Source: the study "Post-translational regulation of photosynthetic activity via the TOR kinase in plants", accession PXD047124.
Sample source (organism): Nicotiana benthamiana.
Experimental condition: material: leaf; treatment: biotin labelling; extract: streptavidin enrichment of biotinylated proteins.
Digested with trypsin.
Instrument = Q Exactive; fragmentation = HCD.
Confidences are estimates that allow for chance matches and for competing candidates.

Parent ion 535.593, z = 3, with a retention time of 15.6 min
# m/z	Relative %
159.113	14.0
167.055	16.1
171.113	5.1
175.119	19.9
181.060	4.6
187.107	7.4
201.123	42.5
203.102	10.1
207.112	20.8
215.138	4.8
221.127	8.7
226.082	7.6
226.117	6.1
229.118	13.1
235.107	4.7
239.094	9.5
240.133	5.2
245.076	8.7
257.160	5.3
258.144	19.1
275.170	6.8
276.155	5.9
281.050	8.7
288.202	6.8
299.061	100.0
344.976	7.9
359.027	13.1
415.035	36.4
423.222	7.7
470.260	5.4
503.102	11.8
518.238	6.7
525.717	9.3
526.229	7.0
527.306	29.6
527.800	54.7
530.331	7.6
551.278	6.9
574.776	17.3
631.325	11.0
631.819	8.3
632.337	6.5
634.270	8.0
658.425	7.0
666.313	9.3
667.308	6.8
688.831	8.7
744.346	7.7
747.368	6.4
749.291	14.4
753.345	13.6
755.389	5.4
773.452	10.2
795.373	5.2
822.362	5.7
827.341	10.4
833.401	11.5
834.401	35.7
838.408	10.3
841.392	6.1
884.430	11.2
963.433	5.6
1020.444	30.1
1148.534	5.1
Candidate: VEDIKGTLDDDEQK (0.99)
Modifications: none | Molecular formula: C66H109N17O29 | Calculated monoisotopic mass: 1603.7577 Da | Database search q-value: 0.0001
Labelled peaks: a(2) = 201.12; b(2) = 229.12; y(2)-H2O = 257.16; y(2)-NH3 = 258.14; y(2) = 275.17; y(10)++ = 574.78; y(11)++ = 631.33; y(5) = 634.27; y(12)++ = 688.83; y(13)-H2O++ = 744.35; y(6) = 749.29; y(13)++ = 753.35; y(8) = 963.43; y(9) = 1020.44; y(10) = 1148.53